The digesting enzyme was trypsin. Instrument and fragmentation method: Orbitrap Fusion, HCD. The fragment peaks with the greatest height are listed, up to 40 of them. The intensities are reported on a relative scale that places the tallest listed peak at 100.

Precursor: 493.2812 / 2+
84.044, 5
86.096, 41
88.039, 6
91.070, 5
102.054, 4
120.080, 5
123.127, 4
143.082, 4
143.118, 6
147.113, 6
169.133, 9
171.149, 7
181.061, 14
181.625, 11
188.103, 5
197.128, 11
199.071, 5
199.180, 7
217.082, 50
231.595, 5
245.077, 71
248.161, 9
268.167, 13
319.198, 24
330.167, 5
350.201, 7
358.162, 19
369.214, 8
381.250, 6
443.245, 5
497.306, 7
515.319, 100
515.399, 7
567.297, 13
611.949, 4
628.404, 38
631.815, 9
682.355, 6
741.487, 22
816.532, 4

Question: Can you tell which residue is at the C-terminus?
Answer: K = lysine.

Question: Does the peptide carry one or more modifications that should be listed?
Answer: Negative.

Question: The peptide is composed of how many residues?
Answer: Its length is 9 residues.

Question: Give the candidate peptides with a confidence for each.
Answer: DEIIPVATK (99%)

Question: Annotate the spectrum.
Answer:
84.044	imm(E-H2O)
86.096	imm(L/I)
88.039	a1
102.054	imm(E)
147.113	y1
169.133	int PV-CO
197.128	int PV
217.082	a2
245.077	b2
248.161	y2
268.167	int PVA
319.198	y3
330.167	a3
358.162	b3
369.214	int PVAT
381.250	int IPVA
497.306	y5-H2O
515.319	y5
628.404	y6
741.487	y7

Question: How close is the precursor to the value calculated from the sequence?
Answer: The theoretical value, m/z 493.2819, yields a relative error of -1.3 ppm.

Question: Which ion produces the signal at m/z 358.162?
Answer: m/z: 358.162 | Ion: b3 | Description: the first 3 residues (DEI), charge 1+

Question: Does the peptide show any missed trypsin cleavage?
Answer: No missed sites.

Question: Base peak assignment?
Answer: The ion y5 accounts for m/z 515.319: the last 5 residues (PVATK), charge 1+.